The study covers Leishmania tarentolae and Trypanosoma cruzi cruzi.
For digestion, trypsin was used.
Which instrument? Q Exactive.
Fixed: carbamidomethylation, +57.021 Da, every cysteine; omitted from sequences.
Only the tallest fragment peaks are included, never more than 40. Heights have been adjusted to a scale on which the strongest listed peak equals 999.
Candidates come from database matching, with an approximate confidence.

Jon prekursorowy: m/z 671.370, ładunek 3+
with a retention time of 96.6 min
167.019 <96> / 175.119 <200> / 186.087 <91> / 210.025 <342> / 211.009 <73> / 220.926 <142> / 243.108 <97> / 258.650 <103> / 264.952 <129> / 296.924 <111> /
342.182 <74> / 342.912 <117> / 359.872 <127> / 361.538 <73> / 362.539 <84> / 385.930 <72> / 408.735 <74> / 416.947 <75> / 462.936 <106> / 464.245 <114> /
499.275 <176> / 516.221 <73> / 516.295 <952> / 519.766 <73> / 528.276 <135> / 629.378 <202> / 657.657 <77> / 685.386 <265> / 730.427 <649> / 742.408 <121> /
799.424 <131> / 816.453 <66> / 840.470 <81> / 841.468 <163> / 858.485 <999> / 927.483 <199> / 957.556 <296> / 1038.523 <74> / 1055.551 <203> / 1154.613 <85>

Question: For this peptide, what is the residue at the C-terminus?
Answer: The residue is arginine (R).

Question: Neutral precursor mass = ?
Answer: Neutral mass = 3 × (m/z − 1.00728) = 2011.088 Da.

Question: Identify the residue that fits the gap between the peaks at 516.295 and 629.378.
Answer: Spacing 113.083 -> leucine or isoleucine (L/I), residue mass 113.084.

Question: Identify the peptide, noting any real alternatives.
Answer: KLAADSVGGQQVQTIPMIR (high)

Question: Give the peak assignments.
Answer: 175.12: y(1); 186.09: GQ internal; 243.11: GGQ internal; 258.65: y(4)^2; 342.18: IPM internal; 464.25: b(10)^2; 516.30: y(4); 519.77: b(11)-NH3^2; 528.28: b(11)^2; 629.38: y(5); 685.39: b(7); 730.43: y(6); 742.41: b(8); 799.42: b(9); 840.47: y(7)-H2O; 858.49: y(7); 927.48: b(10); 957.56: y(8); 1038.52: b(11)-NH3; 1055.55: b(11); 1154.61: b(12)